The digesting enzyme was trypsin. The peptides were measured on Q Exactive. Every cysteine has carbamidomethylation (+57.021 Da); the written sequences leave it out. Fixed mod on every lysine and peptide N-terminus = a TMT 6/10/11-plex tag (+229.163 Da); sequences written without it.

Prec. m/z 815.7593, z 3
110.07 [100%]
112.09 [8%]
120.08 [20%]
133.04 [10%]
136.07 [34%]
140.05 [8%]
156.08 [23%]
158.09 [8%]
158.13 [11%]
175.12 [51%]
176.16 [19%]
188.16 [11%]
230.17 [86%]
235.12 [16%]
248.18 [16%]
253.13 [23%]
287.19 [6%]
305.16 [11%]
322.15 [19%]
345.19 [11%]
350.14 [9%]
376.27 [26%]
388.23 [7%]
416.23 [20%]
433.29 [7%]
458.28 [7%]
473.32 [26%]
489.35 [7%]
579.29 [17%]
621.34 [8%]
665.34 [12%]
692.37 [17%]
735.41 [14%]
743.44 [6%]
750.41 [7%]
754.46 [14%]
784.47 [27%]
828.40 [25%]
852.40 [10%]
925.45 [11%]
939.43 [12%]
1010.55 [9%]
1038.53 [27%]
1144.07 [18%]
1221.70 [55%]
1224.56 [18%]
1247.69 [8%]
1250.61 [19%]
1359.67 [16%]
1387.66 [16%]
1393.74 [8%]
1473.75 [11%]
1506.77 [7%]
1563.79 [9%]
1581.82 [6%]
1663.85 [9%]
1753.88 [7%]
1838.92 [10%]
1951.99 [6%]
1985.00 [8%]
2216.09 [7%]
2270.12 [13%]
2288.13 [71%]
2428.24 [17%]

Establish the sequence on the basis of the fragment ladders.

Taking the precursor at m/z 815.7593 with its charge of 3+, we get a neutral mass of 2444.256 Da.

y series, read from the C-terminus, beginning at water plus a proton (19.018):
y1 175.12: +156.10 = R
y? 735.41: +560.29 = a gap that this step does not resolve
y? 1221.70: +486.29 = tentatively E + K(+229.16), order unknown
y? 1393.74: +172.04 = tentatively D + G, order unknown
y? 1753.88: +360.14 = a gap that this step does not resolve
Step from the last y ion to MH+: 691.38 = a gap that this step does not resolve

b ions in order from the N-terminus, measured from a proton (1.007):
b1 287.19: +286.18 = G with the terminal +229.16
b2 416.23: +129.04 = E
b3 579.29: +163.06 = Y
b4 692.37: +113.08 = L/I
b5 852.40: +160.03 = C(+57.02)
b6 939.43: +87.03 = S
b? 1224.56: +285.13 = tentatively E + R, or V + W, order unknown
b? 1581.82: +357.26 = K(+229.16)
b? 1838.92: +257.10 = tentatively A + W, or C(+57.02) + P, or E + Q, order unknown
b? 1951.99: +113.07 = L/I

From b 939.43, y 1393.74 and the neutral mass: 113.10 = L/I
From b 1581.82, y 735.41 and the neutral mass: 129.04 = E
From b 1838.92, y 735.41 and the neutral mass: 128.06 = tentatively Q, or A + G, order unknown
From b 1951.99, y 175.12 and the neutral mass: 319.16 = tentatively R + Y, order unknown

Partial sequence: GEYLCSL{172.04}KE{128.06}L{319.16}R. Leu and Ile weigh the same, so both are written L.

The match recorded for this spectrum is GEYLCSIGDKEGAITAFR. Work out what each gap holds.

GD accounts for the 172.04 gap (calc. 172.048).
GA accounts for the 128.06 gap (calc. 128.059).
TAF accounts for the 319.16 gap (calc. 319.153).
Calculated mass 2444.278 Da; observed 2444.256 Da.

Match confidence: 99%
Annotated peaks: 230.17 is cleaved tag | 1221.70 is y9 | 175.12 is y1 | 136.07 is immonium Y | 416.23 is b2 | 120.08 is immonium F | 1224.56 is b9 | 692.37 is b4 | 579.29 is b3 | 735.41 is y7 | 939.43 is b6 | 305.16 is y2-NH3 | 1838.92 is b13 | 852.40 is b5 | 133.04 is immonium C(cam) | 1563.79 is b10-H2O | 112.09 is immonium R-NH3 | 1393.74 is y11 | 158.09 is y1-NH3 | 388.23 is a2 | 1753.88 is y14 | 287.19 is b1 | 1581.82 is b10 | 1951.99 is b14